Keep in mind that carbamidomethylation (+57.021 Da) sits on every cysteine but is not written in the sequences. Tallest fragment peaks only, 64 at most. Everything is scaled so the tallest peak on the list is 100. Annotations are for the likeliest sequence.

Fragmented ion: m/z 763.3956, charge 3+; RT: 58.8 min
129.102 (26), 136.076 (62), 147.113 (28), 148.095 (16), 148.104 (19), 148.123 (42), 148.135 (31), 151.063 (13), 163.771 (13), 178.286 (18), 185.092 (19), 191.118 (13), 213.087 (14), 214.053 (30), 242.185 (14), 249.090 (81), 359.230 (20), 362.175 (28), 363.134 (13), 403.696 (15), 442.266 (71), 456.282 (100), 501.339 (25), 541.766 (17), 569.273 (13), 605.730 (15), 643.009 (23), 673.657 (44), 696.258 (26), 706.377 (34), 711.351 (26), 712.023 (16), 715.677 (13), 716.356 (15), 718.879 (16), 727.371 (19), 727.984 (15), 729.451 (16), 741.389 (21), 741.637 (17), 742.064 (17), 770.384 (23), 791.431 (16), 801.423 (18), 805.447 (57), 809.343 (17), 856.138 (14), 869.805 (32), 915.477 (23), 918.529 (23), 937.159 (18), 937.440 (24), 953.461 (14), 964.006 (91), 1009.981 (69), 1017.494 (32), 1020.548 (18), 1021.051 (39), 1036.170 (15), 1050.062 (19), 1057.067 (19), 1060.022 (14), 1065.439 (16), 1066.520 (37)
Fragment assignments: y1 147.113; y4 501.339; y6 729.451; y13(2+) 801.423; y15(2+) 915.477; y16(2+) 964.006; y16(3+) 643.009; y17(2+) 1020.548; b2 249.090; b3 362.175; y1-H2O 129.102; y2-H2O 242.185; b2-CH4SO 185.092; prec-CH4SO(3+) 742.064; y17(2+)+i 1021.051
Proposed sequence: TM[+15.9949]LPDLKEKENDELDIQLK - strong, 90%
Mods: oxidation on M2; Molecular formula: C98H166N24O36S; Monoisotopic mass: 2287.1617 Da; Protein match: Protein diaphanous homolog 2 (DIAPH2, O60879); Organism: Homo sapiens; Residues whose order the peaks leave open: T1-M2, D5-L6, K7-E13, L14-D15, I16-L18

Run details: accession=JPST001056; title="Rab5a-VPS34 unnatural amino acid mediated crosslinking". Source organism: Homo sapiens. The study maps where GTP-bound Rab5a binds the human VPS34 lipid kinase complex II, using a Rab5a mutant carrying the crosslinking unnatural amino acid BrCO6K at position 84. Purified VPS34 alone or complex II was incubated with Rab5a-GTP-BrCO6K. The crosslinked gel band near 126 kDa from each reaction was analysed by LC-MS/MS to identify crosslinked residues. For digestion, trypsin was used. Instrument: Orbitrap Fusion Lumos.